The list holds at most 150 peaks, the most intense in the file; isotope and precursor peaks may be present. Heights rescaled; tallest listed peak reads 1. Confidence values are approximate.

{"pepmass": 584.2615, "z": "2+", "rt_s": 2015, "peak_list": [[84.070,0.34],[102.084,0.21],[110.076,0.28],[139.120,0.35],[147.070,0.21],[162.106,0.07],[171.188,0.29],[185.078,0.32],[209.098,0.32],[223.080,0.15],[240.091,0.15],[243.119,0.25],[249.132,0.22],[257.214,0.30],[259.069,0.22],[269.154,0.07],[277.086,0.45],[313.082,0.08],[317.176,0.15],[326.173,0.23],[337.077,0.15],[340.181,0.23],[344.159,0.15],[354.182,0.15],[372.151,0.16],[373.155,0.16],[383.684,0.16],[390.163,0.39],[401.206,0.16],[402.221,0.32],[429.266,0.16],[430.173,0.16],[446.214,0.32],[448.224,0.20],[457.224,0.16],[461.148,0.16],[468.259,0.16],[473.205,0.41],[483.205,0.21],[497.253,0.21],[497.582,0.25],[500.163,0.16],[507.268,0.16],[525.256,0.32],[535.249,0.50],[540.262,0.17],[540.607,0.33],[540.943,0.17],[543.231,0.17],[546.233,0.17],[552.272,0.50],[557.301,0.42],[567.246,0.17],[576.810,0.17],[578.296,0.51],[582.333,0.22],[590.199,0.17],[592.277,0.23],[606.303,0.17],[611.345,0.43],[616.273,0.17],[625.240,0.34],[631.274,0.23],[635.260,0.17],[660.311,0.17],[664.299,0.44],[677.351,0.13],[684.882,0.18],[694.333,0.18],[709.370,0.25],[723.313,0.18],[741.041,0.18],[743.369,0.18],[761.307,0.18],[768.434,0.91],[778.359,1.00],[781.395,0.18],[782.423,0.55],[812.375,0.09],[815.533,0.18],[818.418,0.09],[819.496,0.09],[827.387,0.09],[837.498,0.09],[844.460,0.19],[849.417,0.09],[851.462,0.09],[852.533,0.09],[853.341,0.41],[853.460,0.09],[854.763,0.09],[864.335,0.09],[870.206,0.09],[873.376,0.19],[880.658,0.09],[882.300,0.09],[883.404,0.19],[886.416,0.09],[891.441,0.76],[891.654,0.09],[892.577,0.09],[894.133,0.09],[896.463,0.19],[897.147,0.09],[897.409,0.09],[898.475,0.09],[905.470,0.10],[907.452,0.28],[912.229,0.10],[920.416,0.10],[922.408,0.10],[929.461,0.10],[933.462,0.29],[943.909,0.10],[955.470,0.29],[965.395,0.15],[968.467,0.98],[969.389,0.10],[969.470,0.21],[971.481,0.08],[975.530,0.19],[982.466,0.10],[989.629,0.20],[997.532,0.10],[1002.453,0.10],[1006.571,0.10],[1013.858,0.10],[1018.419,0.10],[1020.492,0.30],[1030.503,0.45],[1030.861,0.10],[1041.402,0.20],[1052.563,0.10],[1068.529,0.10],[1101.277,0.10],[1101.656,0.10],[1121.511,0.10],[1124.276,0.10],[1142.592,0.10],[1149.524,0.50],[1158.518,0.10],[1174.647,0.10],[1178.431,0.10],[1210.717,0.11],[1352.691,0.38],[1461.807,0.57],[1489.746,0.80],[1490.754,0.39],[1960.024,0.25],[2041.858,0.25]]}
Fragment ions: y_3+ (448.22) | y_5+ (664.30) | y_6+ (778.36) | y_7+ (891.44) | y_7++ (446.21) | y_8+ (1020.49) | b_2+ (277.09) | b_3+ (390.16) | y_6-NH3+ (761.31) | y_8-H2O+ (1002.45) | b_2-H2O+ (259.07) | b_3-H2O+ (372.15) | b_8-H2O++ (473.21)
Interpretation: M[Oxidation]ELNESSRW (0.98)
PTMs: oxidation on M1
Monoisotopic mass: 1166.5026 Da
Intensity explained: 15%
Cleavages seen: 5 of 8
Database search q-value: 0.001
Organism: Homo sapiens
Precursor neutral mass: 1166.508 Da
Residues the ladder does not order: E5-S6, S7-W9

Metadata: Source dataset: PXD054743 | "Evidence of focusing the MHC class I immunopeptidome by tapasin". This sample is of Homo sapiens origin. Conditions of this sample: strain: LCL 721.220; material: B-lymphoblast cell line; genotype: HLA-B*44:02 with tapasin; extract: MHC class I immunoaffinity purified peptides, acid eluted; fraction: 6. No protease step here; the peptides were measured undigested. The instrument was TripleTOF 5600.